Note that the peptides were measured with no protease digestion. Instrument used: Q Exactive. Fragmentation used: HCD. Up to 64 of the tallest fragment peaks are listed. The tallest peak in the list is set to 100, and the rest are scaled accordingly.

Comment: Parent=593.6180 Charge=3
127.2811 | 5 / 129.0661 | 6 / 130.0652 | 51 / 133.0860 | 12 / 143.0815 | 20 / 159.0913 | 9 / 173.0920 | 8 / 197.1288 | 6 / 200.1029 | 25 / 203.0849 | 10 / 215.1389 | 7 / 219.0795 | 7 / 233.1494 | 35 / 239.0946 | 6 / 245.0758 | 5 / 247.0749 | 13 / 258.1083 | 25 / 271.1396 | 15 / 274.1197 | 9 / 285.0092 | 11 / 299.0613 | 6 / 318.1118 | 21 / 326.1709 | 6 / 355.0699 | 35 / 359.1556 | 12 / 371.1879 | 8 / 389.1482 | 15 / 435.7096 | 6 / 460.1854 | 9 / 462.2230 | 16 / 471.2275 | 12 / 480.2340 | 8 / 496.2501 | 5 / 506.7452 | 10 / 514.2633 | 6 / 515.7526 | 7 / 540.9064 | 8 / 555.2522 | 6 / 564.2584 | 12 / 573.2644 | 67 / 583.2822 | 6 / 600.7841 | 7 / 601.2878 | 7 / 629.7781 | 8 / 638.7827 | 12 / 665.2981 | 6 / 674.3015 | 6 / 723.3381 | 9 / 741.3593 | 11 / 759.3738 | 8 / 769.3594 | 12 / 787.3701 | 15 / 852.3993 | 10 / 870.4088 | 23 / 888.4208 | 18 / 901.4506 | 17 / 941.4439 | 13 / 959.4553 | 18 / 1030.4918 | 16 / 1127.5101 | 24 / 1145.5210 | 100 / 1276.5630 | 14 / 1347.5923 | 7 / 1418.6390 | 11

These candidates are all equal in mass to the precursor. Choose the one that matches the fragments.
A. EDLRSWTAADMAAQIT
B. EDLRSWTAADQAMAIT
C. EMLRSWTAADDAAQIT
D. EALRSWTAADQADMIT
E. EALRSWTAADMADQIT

Candidate A, EDLRSWTAADMAAQIT. The counts of b and y ions that match are 17 for A, 12 for B, 6 for C, 1 for D and 2 for E.

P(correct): 99%
Labelled peaks: 233.1494 y2; 245.0758 b2; 514.2633 b4; 601.2878 b5; 787.3701 b6; 888.4208 b7; 959.4553 b8; 480.2340 b8^2+; 1030.4918 b9; 515.7526 b9^2+; 1145.5210 b10; 573.2644 b10^2+; 1276.5630 b11; 638.7827 b11^2+; 1347.5923 b12; 674.3015 b12^2+; 1418.6390 b13; 215.1389 y2-H2O; 759.3738 y14-NH3^2+; 496.2501 b4-H2O; 583.2822 b5-H2O; 769.3594 b6-H2O; 870.4088 b7-H2O; 435.7096 b7-H2O^2+; 941.4439 b8-H2O; 471.2275 b8-H2O^2+; 506.7452 b9-H2O^2+; 1127.5101 b10-H2O; 564.2584 b10-H2O^2+; 629.7781 b11-H2O^2+; 665.2981 b12-H2O^2+; 143.0815 int AA; 173.0920 int TA; 200.1029 int AQ; 203.0849 int MA; 219.0795 int DM-CO; 247.0749 int DM; 258.1083 int AAD; 271.1396 int AAQ; 274.1197 int SW; 318.1118 int ADM; 359.1556 int TAAD; 389.1482 int AADM; 159.0913 imm. W